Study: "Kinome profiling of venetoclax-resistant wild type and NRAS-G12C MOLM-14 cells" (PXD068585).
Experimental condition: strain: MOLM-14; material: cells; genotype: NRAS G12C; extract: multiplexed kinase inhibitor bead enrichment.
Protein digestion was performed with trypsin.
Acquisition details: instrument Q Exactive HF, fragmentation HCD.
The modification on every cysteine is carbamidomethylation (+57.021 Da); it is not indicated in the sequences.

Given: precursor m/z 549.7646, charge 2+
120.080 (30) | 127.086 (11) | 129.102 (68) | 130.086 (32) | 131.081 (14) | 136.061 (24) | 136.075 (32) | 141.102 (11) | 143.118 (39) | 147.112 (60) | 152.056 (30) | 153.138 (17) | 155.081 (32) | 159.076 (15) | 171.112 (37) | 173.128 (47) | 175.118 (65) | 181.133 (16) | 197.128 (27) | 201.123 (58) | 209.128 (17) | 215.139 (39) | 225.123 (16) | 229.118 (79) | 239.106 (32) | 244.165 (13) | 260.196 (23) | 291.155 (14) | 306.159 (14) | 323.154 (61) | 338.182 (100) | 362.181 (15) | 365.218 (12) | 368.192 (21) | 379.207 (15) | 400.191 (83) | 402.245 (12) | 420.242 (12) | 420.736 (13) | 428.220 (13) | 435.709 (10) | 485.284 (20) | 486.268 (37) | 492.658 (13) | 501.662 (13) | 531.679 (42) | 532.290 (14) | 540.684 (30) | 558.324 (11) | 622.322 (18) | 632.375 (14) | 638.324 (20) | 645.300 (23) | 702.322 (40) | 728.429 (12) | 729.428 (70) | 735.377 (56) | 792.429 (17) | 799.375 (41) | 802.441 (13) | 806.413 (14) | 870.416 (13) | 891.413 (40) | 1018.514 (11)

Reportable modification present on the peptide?
Yes, namely oxidation on M9.

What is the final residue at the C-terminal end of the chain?
Arginine, R.

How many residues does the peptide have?
10 amino acid residues.

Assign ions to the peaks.
- y1, 175.118
- a2, 201.123
- b2, 229.118
- y5-CH4SO^2+, 291.155
- y5^2+, 323.154
- y7-CH4SO^2+, 368.192
- y7^2+, 400.191
- y8^2+, 435.709
- y6-CH4SO, 638.324
- y5, 645.300
- y6, 702.322
- y7-CH4SO, 735.377
- y7, 799.375
- y8-CH4SO, 806.413
- y8, 870.416

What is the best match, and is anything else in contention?
VEAPGPPEM(+15.99)R
How sure: fairly high
Lower-ranked matches: n/a